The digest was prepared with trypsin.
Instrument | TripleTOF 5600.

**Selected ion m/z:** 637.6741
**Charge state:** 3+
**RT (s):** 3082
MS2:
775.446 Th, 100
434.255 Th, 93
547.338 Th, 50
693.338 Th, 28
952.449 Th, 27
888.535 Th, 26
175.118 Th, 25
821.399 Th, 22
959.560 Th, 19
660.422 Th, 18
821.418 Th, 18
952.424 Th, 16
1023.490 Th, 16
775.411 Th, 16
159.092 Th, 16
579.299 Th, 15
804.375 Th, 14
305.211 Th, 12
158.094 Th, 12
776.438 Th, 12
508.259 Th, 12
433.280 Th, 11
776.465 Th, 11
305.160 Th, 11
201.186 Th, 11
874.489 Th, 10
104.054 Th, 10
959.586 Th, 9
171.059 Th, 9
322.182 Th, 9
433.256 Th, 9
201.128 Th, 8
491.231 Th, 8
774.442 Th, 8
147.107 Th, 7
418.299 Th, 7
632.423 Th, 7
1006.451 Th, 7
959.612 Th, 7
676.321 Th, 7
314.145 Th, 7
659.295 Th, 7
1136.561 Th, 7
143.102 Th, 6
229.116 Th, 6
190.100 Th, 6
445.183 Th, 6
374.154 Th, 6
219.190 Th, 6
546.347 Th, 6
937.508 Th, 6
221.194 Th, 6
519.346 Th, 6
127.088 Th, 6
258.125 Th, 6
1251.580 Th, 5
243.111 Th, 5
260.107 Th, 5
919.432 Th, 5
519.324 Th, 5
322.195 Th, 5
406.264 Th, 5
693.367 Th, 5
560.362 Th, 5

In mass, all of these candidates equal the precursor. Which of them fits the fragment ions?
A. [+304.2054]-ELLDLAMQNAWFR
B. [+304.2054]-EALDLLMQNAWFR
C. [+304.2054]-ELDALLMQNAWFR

Answer: A

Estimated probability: 0.99
Matched peaks:
| m/z | ion |
|---|---|
| 775.446 | b4 |
| 434.255 | b1 |
| 547.338 | b2 |
| 693.338 | y5 |
| 952.449 | y7 |
| 888.535 | b5 |
| 175.118 | y1 |
| 821.399 | y6 |
| 959.560 | b6 |
| 660.422 | b3 |
| 1023.490 | y8 |
| 159.092 | imm W |
| 579.299 | y4 |
| 804.375 | y6-NH3 |
| 305.211 | intact tag |
| 158.094 | y1-NH3 |
| 508.259 | y3 |
| 305.160 | y2-NH3 |
| 104.054 | imm M |
| 322.182 | y2 |
| 491.231 | y3-NH3 |
| 632.423 | a3 |
| 1006.451 | y8-NH3 |
| 676.321 | y5-NH3 |
| 314.145 | int QNA |
| 1136.561 | y9 |
| 229.116 | int LD |
| 445.183 | int AMQN |
| 519.346 | a2 |
| 1251.580 | y10 |
| 260.107 | int MQ |
| 406.264 | a1 |